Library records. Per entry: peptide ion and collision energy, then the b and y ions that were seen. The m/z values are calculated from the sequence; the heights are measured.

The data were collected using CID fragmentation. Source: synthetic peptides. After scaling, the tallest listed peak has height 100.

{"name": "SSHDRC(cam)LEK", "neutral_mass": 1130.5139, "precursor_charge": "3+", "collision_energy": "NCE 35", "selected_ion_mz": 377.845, "moz": [147.113,156.569,175.071,195.123,214.082,275.139,276.155,292.133,312.130,353.189,372.148,389.239,410.703,427.157,428.690,479.232,493.211,522.748,549.270,583.258,705.371,743.289,856.373], "int": [13,1,15,1,1,2,6,3,3,14,100,2,23,5,11,92,45,12,2,1,1,1,1], "label": ["y1","b3^2","b2","y3^2","b4^2","y4^2","y2","b5^2","b3","y5^2","b6^2","y3","y6^2","b4","b7^2","y7^2","b8^2","y8^2","y4","b5","y5","b6","b7"]}

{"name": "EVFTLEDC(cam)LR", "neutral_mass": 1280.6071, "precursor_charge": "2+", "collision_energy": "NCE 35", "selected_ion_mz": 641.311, "moz": [229.118,288.203,376.187,403.197,448.234,453.721,477.234,527.255,563.261,576.790,590.318,692.303,719.361,805.387,834.388,906.435,994.419,1053.503,1107.503,1152.572], "int": [6,3,4,1,9,5,5,45,42,1,15,100,8,40,3,33,1,31,5,1], "label": ["b2","y2","b3","y6^2","y3","y7^2","b4","y8^2","y4","y9^2","b5","y5","b6","y6","b7","y7","b8","y8","b9","y9"]}

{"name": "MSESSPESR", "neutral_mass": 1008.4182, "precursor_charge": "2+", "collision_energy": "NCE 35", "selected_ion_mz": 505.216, "moz": [175.119,219.080,244.627,262.151,288.143,348.122,391.194,396.180,435.154,439.696,488.246,522.186,575.278,619.239,662.310,748.282,791.353,835.314,878.385], "int": [1,27,6,7,3,18,3,7,21,12,100,14,51,1,74,3,73,1,48], "label": ["y1","b2","y4^2","y2","y5^2","b3","y3","y7^2","b4","y8^2","y4","b5","y5","b6","y6","b7","y7","b8","y8"]}

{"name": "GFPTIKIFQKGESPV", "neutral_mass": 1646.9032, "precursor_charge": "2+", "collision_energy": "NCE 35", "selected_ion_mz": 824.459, "moz": [302.150,302.171,379.234,403.198,431.214,446.232,488.235,516.282,566.822,609.356,616.330,623.364,644.377,673.877,673.888,717.393,722.414,744.389,757.461,765.919,795.948,891.457,904.529,1004.541,1032.588,1132.636,1160.683,1217.704,1245.720,1346.747,1346.768,1433.779,1443.821], "int": [7,7,1,3,1,1,6,9,2,1,18,4,3,8,8,26,100,7,25,10,2,29,11,28,14,34,13,2,5,20,20,26,2], "label": ["b3","y3","b7^2","b4","y4","y8^2","y5","b5","y10^2","b11^2","y6","y11^2","b6","b12^2","y12^2","b13^2","y13^2","y7","b7","b14^2","y14^2","y8","b8","y9","b9","y10","b10","b11","y11","b12","y12","b13","y13"]}

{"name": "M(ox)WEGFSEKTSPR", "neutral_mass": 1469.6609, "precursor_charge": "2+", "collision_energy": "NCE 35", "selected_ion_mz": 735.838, "moz": [272.172,334.122,359.198,359.204,402.714,460.251,463.165,476.248,504.759,506.216,520.186,569.280,588.346,648.782,662.320,667.254,717.389,754.286,804.421,883.329,951.489,1008.511,1011.424,1112.472,1137.553,1199.504,1296.557,1323.633], "int": [13,32,30,30,4,46,43,4,11,2,10,33,61,4,20,20,96,8,60,10,28,100,10,14,58,8,6,4], "label": ["y2","b2","y6^2","y3","y7^2","y4","b3","y8^2","y9^2","b8^2","b4","y10^2","y5","b11^2","y11^2","b5","y6","b6","y7","b7","y8","y9","b8","b9","y10","b10","b11","y11"]}

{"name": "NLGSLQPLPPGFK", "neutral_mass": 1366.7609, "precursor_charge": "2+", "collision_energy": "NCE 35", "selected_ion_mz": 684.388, "moz": [228.134,285.156,294.181,351.203,372.188,378.226,442.255,448.255,485.272,498.797,542.313,545.308,570.824,613.330,627.366,658.392,710.383,755.445,823.467,883.504,920.520,996.588,1017.573,1074.594,1083.620,1140.641,1221.663,1253.725], "int": [4,2,1,1,4,1,1,5,7,1,1,73,7,32,5,3,1,100,32,27,3,12,1,1,6,24,3,1], "label": ["b2","b3","y2","y3","b4","y7^2","y8^2","y4","b5","y9^2","y10^2","y5","y11^2","b6","y12^2","y6","b7","y7","b8","y8","b9","y9","b10","b11","y10","y11","b12","y12"]}

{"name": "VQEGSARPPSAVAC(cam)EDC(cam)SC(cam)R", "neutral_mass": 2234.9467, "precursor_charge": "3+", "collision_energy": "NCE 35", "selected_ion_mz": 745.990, "moz": [228.134,335.150,349.123,357.177,413.214,413.645,414.198,461.741,501.230,505.257,529.178,572.267,582.212,590.309,614.231,625.828,657.747,697.239,705.843,706.274,728.369,770.365,825.421,826.282,832.851,907.893,911.885,922.474,951.409,986.312,1057.350,1080.543,1156.418,1179.612,1314.487], "int": [5,1,1,3,1,1,1,2,12,8,3,22,8,4,7,10,5,13,17,8,100,5,1,8,7,4,15,1,2,11,7,3,1,2,1], "label": ["b2","y2","y5^2","b3","b8^2","y6^2","b4","b9^2","b5","b10^2","y8^2","b6","y4","b12^2","y10^2","b13^2","y11^2","y5","b14^2","y12^2","b7","b15^2","b8","y6","y14^2","b17^2","y16^2","b9","b18^2","y7","y8","b11","y9","b12","y11"]}

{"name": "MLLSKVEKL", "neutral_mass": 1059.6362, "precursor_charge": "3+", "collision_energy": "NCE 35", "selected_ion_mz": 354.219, "moz": [132.102,195.123,245.132,260.197,287.175,308.705,336.709,352.221,358.216,389.239,401.231,408.763,445.248,465.278,465.305,488.308,573.343,616.403,672.411,703.435,801.454,816.519], "int": [2,1,18,1,1,2,3,1,1,1,1,100,1,67,67,3,1,1,1,2,1,1], "label": ["y1","y3^2","b2","y2","b5^2","y5^2","b6^2","y6^2","b3","y3","b7^2","y7^2","b4","b8^2","y8^2","y4","b5","y5","b6","y6","b7","y7"]}